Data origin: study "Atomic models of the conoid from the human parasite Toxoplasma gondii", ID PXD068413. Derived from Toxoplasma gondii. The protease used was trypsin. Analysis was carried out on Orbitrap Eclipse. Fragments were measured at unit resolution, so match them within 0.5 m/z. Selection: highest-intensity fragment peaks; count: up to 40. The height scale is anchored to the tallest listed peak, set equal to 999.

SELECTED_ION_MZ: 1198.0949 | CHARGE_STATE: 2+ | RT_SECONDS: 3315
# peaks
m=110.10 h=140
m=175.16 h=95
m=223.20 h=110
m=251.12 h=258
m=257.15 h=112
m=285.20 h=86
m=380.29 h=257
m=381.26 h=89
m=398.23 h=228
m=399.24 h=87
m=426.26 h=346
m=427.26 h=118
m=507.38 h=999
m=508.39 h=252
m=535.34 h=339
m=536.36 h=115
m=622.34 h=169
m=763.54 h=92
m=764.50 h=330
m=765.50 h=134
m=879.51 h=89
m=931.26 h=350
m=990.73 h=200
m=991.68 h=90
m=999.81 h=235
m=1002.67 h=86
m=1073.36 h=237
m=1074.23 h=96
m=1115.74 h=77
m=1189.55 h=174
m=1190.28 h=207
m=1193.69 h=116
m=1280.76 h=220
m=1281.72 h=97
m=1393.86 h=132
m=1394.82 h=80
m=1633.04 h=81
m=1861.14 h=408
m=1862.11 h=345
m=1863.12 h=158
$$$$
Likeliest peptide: HLFHPEQLISGKEDAAN(+0.98)NFAR (0.85) / HLFHPEQLISGKEDAANN(+0.98)FAR (0.10)
Localization is not certain.
Modified residues: deamidation on N17; Chemical formula: C106H159N31O33; Calculated monoisotopic mass: 2394.1717 Da; Mass error: +1.5 ppm; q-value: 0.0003; Protein: Tubulin alpha chain (P10873); Position in protein: 85-105; Species: Toxoplasma gondii; Stretches of unproven order: H1-L2, P5-L8, G11-E13, N18-A20
Assignments under the best match: 507.38 [y(4)] | 1861.14 [y(17)] | 931.26 [y(17)(2+)] | 1862.11 [y(17) iso1] | 535.34 [b(4)] | 764.50 [y(7)] | 251.12 [b(2)] | 380.29 [b(3)-H2O] | 508.39 [y(4) iso1] | 1073.36 [y(19)(2+)] | 999.81 [y(18)(2+)] | 398.23 [b(3)] | 1280.76 [y(12)] | 990.73 [y(18)-H2O(2+) or y(9)-H2O] | 622.34 [y(5)] | 765.50 [y(7) iso1] | 1393.86 [y(13)] | 1193.69 [y(11)] | 536.36 [b(4) iso1] | 223.20 [a(2)] | 1281.72 [y(12) iso1] | 175.16 [y(1)] | 879.51 [y(8)] | 381.26 [b(3)-H2O iso1] | 399.24 [b(3) iso1] | 1002.67 [b(8)] | 1394.82 [y(13) iso1] | 1115.74 [b(9)]